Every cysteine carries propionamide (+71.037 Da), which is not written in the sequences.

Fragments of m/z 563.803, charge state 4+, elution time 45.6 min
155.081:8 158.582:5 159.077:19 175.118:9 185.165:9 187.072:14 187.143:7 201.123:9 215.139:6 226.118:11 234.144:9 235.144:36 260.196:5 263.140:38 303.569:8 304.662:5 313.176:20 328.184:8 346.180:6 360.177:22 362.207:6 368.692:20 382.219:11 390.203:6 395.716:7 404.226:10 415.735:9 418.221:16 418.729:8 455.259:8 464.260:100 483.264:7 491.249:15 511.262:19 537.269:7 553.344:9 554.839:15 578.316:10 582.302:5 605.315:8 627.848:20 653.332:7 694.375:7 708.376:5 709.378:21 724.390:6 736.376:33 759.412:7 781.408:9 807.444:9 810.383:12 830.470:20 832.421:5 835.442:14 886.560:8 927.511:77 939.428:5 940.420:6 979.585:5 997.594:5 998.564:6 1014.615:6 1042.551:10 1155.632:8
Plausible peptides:
#1 GPAREPQVYVLDPPKEELSK [99%]
Mods: none
Formula: C101H162N26O32
Calculated mass: 2251.1848 Da
Share of listed intensity explained: 69%
Cleavages seen: 14 of 19
Order not fixed by the main ion series: G1-P2, P14-K15, E16-L18, S19-K20
Explained peaks: b2 at 155.08, int LS at 201.12, b3 at 226.12, y2 at 234.14, int VY-CO at 235.14, int VY at 263.14, b6++ at 304.66, int VLD at 328.18, b7-NH3++ at 360.18, int VYV at 362.21, b7++ at 368.69, b4 at 382.22, y7++ at 415.74, b8++ at 418.22, y8-H2O++ at 455.26, y8++ at 464.26, a5 at 483.26, b9-NH3++ at 491.25, b5 at 511.26, y10++ at 578.32, y5 at 605.32, y11++ at 627.85, int PPKEEL at 694.38, a7 at 708.38, y12++ at 709.38, b7 at 736.38, a8 at 807.44, y7 at 830.47, b8 at 835.44, y8 at 927.51, y9 at 1042.55, y10 at 1155.63

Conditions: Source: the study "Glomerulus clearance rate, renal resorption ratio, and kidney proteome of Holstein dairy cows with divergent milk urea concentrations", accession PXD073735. Material from Bos taurus was analysed. Sample details: strain: German Holstein; material: kidney cortex and medulla; medium: total mixed ration, 15% crude protein. Digestion enzyme: trypsin. Data acquired on Q Exactive HF.